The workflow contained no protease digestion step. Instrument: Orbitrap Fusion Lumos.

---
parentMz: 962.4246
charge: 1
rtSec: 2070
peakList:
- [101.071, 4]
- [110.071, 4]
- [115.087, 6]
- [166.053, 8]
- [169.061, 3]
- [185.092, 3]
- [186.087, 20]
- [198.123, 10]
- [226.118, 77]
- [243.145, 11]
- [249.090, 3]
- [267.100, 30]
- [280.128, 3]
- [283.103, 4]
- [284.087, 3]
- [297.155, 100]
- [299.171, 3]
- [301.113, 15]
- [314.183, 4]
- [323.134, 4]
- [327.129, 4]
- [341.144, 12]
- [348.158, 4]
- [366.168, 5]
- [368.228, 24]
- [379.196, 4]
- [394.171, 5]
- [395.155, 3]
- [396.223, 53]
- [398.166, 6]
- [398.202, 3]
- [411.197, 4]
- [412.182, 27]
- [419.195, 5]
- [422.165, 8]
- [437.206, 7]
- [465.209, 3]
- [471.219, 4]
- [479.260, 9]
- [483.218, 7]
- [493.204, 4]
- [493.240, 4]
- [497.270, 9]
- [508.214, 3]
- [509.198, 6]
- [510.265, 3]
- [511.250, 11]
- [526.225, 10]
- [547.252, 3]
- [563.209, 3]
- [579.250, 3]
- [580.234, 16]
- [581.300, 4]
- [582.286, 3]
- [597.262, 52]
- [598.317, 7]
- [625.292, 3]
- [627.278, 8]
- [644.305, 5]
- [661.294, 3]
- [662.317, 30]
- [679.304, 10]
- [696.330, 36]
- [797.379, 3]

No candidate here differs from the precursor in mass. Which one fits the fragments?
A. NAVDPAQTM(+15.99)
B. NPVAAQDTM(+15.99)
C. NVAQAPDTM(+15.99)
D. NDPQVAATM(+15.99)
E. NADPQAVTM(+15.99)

Choose E, NADPQAVTM(+15.99). The b and y ion matches total 6 for A, 5 for B, 5 for C, 6 for D and 12 for E.

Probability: 0.99
Assigned peaks: [(101.071, "immonium Q"), (166.053, "y_1"), (186.087, "b_2"), (249.090, "y_2-H2O"), (267.100, "y_2"), (297.155, "internal PQA"), (299.171, "internal QAV"), (301.113, "b_3"), (341.144, "internal DPQ"), (348.158, "y_3-H2O"), (366.168, "y_3"), (396.223, "internal PQAV"), (398.166, "b_4"), (412.182, "internal ADPQ"), (419.195, "y_4-H2O"), (437.206, "y_4"), (497.270, "internal PQAVT"), (508.214, "b_5-H2O"), (509.198, "b_5-NH3"), (526.225, "b_5"), (547.252, "y_5-H2O"), (579.250, "b_6-H2O"), (580.234, "b_6-NH3"), (597.262, "b_6"), (598.317, "y_6-CH4SO"), (644.305, "y_6-H2O"), (662.317, "y_6"), (679.304, "b_7-NH3"), (696.330, "b_7"), (797.379, "b_8")]